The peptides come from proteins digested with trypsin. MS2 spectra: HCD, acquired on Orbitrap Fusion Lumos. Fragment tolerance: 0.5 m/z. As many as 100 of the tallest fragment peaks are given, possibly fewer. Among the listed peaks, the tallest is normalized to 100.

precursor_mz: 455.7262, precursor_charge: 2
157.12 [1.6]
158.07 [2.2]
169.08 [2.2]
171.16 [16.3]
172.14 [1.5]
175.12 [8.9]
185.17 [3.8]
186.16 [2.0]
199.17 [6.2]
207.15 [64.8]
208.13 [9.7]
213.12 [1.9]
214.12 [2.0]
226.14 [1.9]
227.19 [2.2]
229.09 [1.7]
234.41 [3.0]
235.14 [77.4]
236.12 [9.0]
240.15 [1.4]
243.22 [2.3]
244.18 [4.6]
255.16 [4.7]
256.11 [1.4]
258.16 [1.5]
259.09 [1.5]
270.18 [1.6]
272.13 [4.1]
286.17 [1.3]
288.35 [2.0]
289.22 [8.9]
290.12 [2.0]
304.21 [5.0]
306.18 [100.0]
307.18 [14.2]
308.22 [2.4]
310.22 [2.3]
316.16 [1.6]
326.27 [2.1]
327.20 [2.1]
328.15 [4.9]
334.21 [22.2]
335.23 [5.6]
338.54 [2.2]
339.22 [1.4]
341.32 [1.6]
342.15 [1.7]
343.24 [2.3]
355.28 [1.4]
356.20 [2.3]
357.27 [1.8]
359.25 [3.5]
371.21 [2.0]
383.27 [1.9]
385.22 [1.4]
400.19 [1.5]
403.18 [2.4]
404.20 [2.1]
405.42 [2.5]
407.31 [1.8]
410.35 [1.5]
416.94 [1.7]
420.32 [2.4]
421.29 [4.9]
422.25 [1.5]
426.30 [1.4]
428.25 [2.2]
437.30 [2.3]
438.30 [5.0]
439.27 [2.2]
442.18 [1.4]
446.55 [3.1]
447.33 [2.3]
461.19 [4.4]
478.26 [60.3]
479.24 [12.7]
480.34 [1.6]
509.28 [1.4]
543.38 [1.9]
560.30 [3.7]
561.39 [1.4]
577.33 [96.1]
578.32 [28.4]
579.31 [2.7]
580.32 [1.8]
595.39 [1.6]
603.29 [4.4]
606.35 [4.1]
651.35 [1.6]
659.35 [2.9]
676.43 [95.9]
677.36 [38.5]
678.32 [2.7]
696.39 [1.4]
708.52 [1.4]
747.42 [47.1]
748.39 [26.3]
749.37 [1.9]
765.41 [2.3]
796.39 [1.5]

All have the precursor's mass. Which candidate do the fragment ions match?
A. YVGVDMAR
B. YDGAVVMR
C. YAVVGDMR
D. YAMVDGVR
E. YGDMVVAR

C
Ion matches (b and y): 2 for A, 6 for B, 11 for C, 7 for D and 3 for E.

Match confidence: high, 99%
Fragment ions: 175.12: y1+, 421.29: y3+, 478.26: y4+, 577.33: y5+, 676.43: y6+, 747.42: y7+, 235.14: b2+, 334.21: b3+, 403.18: y3-H2O+, 461.19: y4-NH3+, 560.30: y5-NH3+, 659.35: y6-NH3+, 207.15: a2+, 289.22: y2-NH3+ or y5++, 306.18: y2+ or a3+, 422.25: y3+ isotope, 479.24: y4+ isotope, 561.39: y5-NH3+ isotope, 578.32: y5+ isotope, 677.36: y6+ isotope, 748.39: y7+ isotope